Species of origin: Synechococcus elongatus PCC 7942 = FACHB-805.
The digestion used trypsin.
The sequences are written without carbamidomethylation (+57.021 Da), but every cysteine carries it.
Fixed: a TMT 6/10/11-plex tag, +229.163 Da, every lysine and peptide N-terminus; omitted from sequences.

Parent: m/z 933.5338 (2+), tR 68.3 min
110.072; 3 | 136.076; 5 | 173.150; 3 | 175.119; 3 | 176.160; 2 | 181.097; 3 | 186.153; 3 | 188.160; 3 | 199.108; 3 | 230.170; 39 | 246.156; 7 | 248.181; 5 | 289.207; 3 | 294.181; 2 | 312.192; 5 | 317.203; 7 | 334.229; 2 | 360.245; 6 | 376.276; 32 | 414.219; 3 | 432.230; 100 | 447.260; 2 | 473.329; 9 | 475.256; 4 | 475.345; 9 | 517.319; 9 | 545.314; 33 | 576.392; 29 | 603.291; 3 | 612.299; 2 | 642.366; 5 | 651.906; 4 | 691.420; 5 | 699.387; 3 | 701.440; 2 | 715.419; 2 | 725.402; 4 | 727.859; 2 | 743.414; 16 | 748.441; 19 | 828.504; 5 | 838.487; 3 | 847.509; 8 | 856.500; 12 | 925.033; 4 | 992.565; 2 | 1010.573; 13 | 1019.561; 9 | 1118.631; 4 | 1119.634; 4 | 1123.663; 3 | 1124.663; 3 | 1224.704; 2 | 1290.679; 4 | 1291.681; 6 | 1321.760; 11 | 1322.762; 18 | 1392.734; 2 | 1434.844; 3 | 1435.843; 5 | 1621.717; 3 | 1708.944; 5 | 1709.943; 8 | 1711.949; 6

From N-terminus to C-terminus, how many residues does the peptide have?
Length: 13 residues.

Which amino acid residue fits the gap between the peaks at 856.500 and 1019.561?
The gap amounts to 163.061; the matching residue is tyrosine (Y) at residue mass 163.063.

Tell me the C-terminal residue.
Lysine (K)

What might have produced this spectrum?
SDLPTIYVGDTVK
How sure: very strong

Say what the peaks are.
immonium Y	136.076
internal PT-H2O	181.097
internal PT	199.108
cleaved tag	230.170
a1	289.207
internal LPT-H2O	294.181
internal LPT	312.192
b1	317.203
y1	376.276
b2-H2O	414.219
b2	432.230
internal PTIY	475.256
y2	475.345
a3	517.319
b3	545.314
y3	576.392
b4	642.366
y4	691.420
a5	715.419
b5-H2O	725.402
b5	743.414
y5	748.441
a6	828.504
b6-H2O	838.487
y6	847.509
b6	856.500
y7-H2O	992.565
y7	1010.573
b7	1019.561
b8	1118.631
b8+i	1119.634
y8	1123.663
y8+i	1124.663
y9	1224.704
b10	1290.679
b10+i	1291.681
y10	1321.760
y11	1434.844

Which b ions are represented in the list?
b1, b2, b3, b4, b5, b6, b7, b8 and b10.

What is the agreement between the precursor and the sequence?
The theoretical value, m/z 933.5349, yields a relative error of -1.1 ppm.

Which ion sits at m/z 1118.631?
The ion at m/z 1118.631 is b8, corresponding to the first 8 residues (SDLPTIYV), charge 1+.

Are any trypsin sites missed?
There are none.